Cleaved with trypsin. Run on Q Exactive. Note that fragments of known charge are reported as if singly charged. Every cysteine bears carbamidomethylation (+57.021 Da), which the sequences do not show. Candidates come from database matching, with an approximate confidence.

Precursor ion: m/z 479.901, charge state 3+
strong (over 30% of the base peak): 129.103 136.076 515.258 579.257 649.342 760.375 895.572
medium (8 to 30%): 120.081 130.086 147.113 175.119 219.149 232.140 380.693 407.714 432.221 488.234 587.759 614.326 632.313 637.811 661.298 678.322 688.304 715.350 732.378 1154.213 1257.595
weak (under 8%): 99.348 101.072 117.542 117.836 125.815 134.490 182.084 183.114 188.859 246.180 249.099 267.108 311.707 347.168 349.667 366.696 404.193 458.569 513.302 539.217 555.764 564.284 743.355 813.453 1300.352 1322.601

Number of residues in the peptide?
Residue count: 11.

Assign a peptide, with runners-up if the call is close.
VFRDNQVM[Oxidation]QER - firm, 99%

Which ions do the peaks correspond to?
immonium Q 101.072, immonium F 120.081, y1 175.119, a2 219.149, b6²⁺ 380.693, y3 432.221, p-CH4SO³⁺ 458.569, y4-CH4SO 515.258, y4 579.257, y5-CH4SO 614.326, b5 632.313, y5-NH3 661.298, y5 678.322, a6 732.378, b6-NH3 743.355, b6 760.375

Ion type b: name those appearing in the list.
b5 and b6.

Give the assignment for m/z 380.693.
m/z 380.693 is identified as b6²⁺, representing the first 6 residues (VFRDNQ), charge 2+.

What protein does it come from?
Putative elongation factor TypA-like SVR3, chloroplastic (SVR3, F4K410), residues 108 to 118; number of other genes with the same peptide: 2.

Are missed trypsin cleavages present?
Yes; the enzyme missed 1, after R3.